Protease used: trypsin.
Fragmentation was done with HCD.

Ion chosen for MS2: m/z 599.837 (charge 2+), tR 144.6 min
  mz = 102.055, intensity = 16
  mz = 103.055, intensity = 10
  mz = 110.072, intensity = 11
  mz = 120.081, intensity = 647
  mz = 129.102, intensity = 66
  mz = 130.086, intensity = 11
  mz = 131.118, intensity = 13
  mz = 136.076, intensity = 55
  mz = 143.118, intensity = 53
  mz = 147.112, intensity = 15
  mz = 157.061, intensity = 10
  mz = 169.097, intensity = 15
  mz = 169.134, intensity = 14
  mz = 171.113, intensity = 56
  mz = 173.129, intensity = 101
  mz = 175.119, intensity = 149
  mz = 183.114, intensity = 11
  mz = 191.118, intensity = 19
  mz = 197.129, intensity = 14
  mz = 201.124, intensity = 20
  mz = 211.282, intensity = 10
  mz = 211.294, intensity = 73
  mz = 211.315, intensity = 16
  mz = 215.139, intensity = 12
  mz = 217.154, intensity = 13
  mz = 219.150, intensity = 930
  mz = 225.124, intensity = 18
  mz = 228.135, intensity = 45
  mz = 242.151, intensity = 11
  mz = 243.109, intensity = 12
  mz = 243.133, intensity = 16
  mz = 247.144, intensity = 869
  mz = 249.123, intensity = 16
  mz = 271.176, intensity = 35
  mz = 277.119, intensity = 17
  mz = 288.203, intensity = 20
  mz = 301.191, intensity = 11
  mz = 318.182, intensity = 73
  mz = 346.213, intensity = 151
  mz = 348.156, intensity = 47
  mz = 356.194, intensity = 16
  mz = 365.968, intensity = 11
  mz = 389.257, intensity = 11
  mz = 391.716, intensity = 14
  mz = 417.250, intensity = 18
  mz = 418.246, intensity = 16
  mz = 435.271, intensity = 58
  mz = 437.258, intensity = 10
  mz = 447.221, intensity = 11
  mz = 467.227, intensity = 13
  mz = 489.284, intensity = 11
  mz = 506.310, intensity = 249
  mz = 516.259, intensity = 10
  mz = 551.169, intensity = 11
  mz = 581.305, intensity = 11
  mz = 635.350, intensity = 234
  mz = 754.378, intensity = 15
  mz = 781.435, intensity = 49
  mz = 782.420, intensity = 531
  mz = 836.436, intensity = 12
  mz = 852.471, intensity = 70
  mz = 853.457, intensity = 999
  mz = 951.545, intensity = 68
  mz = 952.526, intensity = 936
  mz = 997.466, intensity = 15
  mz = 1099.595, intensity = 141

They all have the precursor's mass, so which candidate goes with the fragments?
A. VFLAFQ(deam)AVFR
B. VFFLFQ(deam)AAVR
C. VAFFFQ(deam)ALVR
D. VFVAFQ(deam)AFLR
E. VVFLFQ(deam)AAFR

VFVAFQ(deam)AFLR (D). Looking at matched b and y ions, we get 4 for A, 4 for B, 4 for C, 14 for D and 4 for E.

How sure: 99%
Interpreted peaks: {"y7": 853.46, "y8": 952.53, "a2": 219.15, "b2": 247.14, "imm(F)": 120.08, "y6": 782.42, "y4": 506.31, "y5": 635.35, "b3": 346.21, "y1": 175.12, "y9": 1099.60, "y5++": 318.18, "y3": 435.27, "internal-VA": 171.11, "internal-VA-CO": 143.12, "internal-AFQ(deam)": 348.16, "y2-NH3": 271.18, "y2": 288.20, "b4": 417.25, "internal-FQ(deam)": 277.12, "y3-NH3": 418.25, "internal-FQ(deam)-CO": 249.12, "y6++": 391.72, "y7-NH3": 836.44, "y4-NH3": 489.28, "a4": 389.26, "internal-VAFQ(deam)": 447.22}